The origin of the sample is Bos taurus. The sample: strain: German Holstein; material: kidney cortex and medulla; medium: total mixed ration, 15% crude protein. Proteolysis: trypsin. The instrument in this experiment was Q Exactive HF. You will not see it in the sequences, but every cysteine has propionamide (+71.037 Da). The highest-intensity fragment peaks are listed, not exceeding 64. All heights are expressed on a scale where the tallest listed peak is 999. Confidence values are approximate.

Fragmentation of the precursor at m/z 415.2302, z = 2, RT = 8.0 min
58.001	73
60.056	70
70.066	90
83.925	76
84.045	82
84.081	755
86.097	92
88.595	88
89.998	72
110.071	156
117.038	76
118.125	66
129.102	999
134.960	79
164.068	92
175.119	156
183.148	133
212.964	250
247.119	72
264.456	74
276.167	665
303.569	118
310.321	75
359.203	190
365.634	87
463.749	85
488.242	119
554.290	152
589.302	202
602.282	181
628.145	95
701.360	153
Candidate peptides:
- KVNPDTR | 0.99
PTMs: none; Elemental formula: C34H60N12O12; Error: +0.6 ppm; Protein's organism: Bos taurus; Observed mass: 828.446 Da
Fragment ions:
* 70.066 = imm P
* 84.081 = imm K-NH3
* 175.119 = y1
* 276.167 = y2
* 488.242 = y4
* 554.290 = b5
* 602.282 = y5
* 701.360 = y6